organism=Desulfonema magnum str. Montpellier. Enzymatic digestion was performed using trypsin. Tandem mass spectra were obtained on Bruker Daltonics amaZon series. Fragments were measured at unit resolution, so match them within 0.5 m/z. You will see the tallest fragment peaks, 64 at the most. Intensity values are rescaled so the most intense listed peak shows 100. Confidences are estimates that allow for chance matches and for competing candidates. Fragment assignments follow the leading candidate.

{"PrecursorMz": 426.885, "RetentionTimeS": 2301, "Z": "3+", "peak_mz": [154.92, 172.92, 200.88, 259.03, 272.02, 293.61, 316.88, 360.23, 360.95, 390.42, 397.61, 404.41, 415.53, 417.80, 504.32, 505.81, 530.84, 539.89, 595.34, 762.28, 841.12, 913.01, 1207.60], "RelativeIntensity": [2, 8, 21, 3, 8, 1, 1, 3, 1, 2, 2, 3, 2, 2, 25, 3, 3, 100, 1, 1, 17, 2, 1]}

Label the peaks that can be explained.
404.41 y3+ | 504.32 y8++ | 539.89 y9++ | 360.23 y9+++ | 1207.60 y10+ | 200.88 b2+ | 272.02 b3+ | 762.28 b7+ | 530.84 y9-H2O++ | 172.92 a2+

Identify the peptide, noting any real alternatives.
1. AEAPYDDIKEK - almost certain, 99%

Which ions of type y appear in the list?
y3, y8, y9 and y10.

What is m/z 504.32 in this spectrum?
The ion y8++ gives the peak at m/z 504.32; it corresponds to the last 8 residues (PYDDIKEK), charge 2+.

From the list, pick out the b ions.
b2, b3 and b7.